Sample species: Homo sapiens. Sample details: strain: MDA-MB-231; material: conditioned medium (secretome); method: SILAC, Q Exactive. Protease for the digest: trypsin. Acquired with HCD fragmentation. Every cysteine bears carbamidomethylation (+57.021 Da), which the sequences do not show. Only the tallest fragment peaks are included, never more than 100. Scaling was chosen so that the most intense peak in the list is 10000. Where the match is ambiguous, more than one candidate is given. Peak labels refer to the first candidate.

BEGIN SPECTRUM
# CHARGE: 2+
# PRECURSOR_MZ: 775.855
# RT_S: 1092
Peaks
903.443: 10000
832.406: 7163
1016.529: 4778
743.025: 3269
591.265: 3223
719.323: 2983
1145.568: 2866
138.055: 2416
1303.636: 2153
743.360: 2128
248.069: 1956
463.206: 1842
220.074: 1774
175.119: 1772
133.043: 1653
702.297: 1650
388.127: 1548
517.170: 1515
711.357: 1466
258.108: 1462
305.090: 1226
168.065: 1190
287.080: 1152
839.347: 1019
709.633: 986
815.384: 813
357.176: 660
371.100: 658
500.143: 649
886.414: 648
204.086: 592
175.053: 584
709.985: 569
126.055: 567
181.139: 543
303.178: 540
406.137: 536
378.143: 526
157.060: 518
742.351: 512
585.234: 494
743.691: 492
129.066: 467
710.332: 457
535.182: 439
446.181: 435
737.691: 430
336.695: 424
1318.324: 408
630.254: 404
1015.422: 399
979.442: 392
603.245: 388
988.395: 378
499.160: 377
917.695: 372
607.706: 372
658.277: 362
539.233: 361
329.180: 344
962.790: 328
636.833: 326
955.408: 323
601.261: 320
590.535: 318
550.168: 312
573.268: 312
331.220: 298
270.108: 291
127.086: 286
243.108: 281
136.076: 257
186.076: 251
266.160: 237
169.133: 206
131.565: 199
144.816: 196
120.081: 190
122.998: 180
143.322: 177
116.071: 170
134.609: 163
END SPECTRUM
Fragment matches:
  175.12 y1 +R
  303.18 y2 +Q
  463.21 y3 +C
  591.27 y4 +Q
  719.32 y5 +Q
  832.41 y6 +L
  903.44 y7 +A
  1016.53 y8 +L
  1145.57 y9 +E
  1303.64 y11 +GT
  248.07 b2 +CS
  305.09 b3 +G
  406.14 b4 +T
  535.18 b5 +E
  446.18 y3-17
  702.30 y5-17
  815.38 y6-17
  886.41 y7-17
  287.08 b3-18
  388.13 b4-18
  517.17 b5-18
  630.25 b6-18
  133.04 a1
  220.07 a2
  378.14 a4
ID: CSGTELALQQCQR
Conf.: 99%
PTMs: only the fixed ones
Bond coverage: 11 of 12
Taxon: Homo sapiens